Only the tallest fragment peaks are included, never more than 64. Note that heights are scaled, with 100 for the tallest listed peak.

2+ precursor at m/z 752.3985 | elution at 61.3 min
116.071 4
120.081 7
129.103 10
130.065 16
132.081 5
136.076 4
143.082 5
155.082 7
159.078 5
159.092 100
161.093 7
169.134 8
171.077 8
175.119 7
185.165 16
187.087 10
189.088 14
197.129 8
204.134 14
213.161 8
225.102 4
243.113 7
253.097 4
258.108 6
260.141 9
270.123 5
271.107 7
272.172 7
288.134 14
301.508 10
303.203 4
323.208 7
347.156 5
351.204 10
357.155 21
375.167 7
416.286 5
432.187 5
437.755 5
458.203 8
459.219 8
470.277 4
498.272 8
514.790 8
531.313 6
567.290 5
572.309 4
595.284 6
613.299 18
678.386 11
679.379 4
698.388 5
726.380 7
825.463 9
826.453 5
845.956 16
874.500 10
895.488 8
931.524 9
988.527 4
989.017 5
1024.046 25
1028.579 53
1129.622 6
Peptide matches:
  STWTPGPVFDLVGK	very strong
Share of listed intensity explained: 65%; Cleavages seen: 10 of 13; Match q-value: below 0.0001; Observed mass: 1502.782 Da; Stretches of unproven order: S1-T2, P7-V8, G13-K14
Fragment annotation: 204.134 y2, 303.203 y3, 416.286 y4, 531.313 y5, 678.386 y6, 874.500 y8, 437.755 y8++, 931.524 y9, 1028.579 y10, 514.790 y10++, 1129.622 y11, 189.088 b2, 375.167 b3, 129.103 y1-H2O, 171.077 b2-H2O, 357.155 b3-H2O, 458.203 b4-H2O, 161.093 a2, 155.082 internal PG, 169.134 internal PV-CO, 185.165 internal LV-CO, 197.129 internal PV, 213.161 internal LV, 260.141 internal TW-CO, 270.123 internal TW-H2O, 288.134 internal TW, 351.204 internal PGPV, 498.272 internal PGPVF, 572.309 internal PVFDL, 613.299 internal PGPVFD, 120.081 immonium F, 159.092 immonium W

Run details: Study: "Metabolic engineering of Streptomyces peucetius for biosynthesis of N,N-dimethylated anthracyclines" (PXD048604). Origin (species): Streptomyces peucetius subsp. caesius. The protease used was trypsin. Which instrument and fragmentation? Q Exactive HF and HCD.